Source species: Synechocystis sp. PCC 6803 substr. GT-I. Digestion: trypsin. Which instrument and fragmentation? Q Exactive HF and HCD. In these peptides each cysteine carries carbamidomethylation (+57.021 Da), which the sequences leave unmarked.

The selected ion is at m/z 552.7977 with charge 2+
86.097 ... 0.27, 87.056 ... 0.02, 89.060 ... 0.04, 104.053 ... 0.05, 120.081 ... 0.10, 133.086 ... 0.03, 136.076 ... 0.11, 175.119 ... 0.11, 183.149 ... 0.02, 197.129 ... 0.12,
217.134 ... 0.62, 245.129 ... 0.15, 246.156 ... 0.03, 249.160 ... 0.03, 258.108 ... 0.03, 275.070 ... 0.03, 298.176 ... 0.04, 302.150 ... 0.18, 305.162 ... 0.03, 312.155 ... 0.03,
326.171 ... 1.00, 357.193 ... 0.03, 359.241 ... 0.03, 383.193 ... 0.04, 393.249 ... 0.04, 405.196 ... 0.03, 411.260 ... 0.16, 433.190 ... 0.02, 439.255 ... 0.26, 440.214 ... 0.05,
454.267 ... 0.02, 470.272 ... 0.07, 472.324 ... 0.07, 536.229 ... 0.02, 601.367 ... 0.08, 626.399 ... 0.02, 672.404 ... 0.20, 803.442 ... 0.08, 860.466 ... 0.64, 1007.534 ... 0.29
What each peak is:
175.12	y1
246.16	y2
359.24	y3
472.32	y4
601.37	y5
672.40	y6
803.44	y7
860.47	y8
1007.53	y9
245.13	b2
302.15	b3
433.19	b4
217.13	a2
405.20	a4
86.10	imm. L/I
104.05	imm. M
120.08	imm. F
Peptide call: PFGMAELLAR
Estimated confidence: 99%
Calculated monoisotopic mass: 1103.5798 Da
Error: +1.0 ppm
Matched intensity: 57%
Cleavages seen: 9 of 9